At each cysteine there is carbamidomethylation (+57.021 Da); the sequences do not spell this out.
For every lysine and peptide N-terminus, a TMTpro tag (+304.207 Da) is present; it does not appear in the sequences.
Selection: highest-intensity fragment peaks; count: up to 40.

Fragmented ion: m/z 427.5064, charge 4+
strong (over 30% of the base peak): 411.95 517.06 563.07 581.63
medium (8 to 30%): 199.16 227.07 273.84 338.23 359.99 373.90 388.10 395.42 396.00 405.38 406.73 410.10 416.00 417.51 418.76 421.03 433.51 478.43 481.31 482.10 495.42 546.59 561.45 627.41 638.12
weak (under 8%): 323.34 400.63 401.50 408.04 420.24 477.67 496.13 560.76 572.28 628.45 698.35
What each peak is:
373.90  b4++
388.10  y7+++
405.38  a1
417.51  y4++
481.31  y5++
517.06  y6++
572.28  y7-H2O++
581.63  y7++
638.12  y8++
Sequence: QIEAQEKPR (firm)
Modified residues: only the fixed ones | Formula: C62[13C]14H129N17[15N]4O22 | Calculated mass: 1705.9972 Da | Cleavages seen: 5 of 8 | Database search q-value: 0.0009 | Protein match: Spectrin beta chain, non-erythrocytic 1 (Sptbn1, Q62261) | Taxon: Mus musculus | Precursor neutral mass: 1705.996 Da

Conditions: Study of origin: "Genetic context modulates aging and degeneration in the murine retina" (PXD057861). Taxon: Mus musculus. The sample: material: retina; mixed conditions: nine mouse strains at 4, 12 and 18 months, both sexes, plus pooled carrier channel. Digested with trypsin. Data were collected with CID fragmentation on Orbitrap Eclipse. MS2 resolution: low (0.5 m/z tolerance).